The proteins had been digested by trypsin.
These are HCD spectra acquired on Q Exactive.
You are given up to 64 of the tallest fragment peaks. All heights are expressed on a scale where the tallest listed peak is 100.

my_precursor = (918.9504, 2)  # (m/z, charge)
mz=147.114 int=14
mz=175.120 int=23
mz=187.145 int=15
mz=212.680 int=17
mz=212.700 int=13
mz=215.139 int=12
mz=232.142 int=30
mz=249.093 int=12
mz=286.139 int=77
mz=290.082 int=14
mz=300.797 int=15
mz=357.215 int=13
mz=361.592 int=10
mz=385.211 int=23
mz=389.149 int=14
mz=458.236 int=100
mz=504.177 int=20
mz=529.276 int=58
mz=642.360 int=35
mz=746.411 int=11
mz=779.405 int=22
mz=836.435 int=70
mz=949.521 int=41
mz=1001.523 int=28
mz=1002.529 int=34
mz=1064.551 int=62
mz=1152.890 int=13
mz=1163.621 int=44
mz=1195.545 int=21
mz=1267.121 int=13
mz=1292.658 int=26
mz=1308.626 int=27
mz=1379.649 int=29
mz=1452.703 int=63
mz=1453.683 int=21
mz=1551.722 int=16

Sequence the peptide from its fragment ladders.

The precursor sits at m/z 918.9504 with charge 2+, so the neutral mass is 1835.886 Da.

The y ladder begins at 19.018 (water plus a proton) and is read from the C-terminus:
y1 175.120: +156.102 = R
y2 232.142: +57.022 = G
y4 458.236: +226.094 = a gap, perhaps E + P
y5 529.276: +71.040 = A
y6 642.360: +113.084 = L/I
y7 779.405: +137.045 = H
y8 836.435: +57.030 = G
y9 949.521: +113.086 = L/I
y10 1064.551: +115.030 = D
y11 1163.621: +99.070 = V
y12 1292.658: +129.037 = E
y13 1452.703: +160.045 = C(+57.02)
Between the last y ion and the whole peptide (MH+): 384.19 = residues not identified by this step

With a proton (1.007) as the starting point, the b ladder from the N-terminus reads:
b 286.139: +285.132 = a gap, perhaps E + R, or V + W
b 385.211: +99.072 = V
b 1195.545: +810.334 = residues not identified by this step
b 1308.626: +113.081 = L/I
b 1379.649: +71.023 = A

What the steps support is (285.132 Da)VC[+57.0215]EVDLGHLA(226.094 Da)GR; they leave the rest open. L = Leu or Ile.

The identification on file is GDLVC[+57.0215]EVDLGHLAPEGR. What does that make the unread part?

Gap 285.132 -> GDL (285.132)
Gap 226.094 -> PE (226.095)
The whole peptide comes to 1835.884 Da, against 1835.886 measured.

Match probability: 99%
Explained peaks: 175.120 = y1, 232.142 = y2, 458.236 = y4, 529.276 = y5, 642.360 = y6, 779.405 = y7, 836.435 = y8, 949.521 = y9, 1064.551 = y10, 1163.621 = y11, 1292.658 = y12, 1452.703 = y13, 286.139 = b3, 385.211 = b4, 1195.545 = b11, 1308.626 = b12, 1379.649 = b13, 357.215 = a4, 290.082 = C[+57.0215]E internal, 389.149 = VC[+57.0215]E internal, 504.177 = C[+57.0215]EVD internal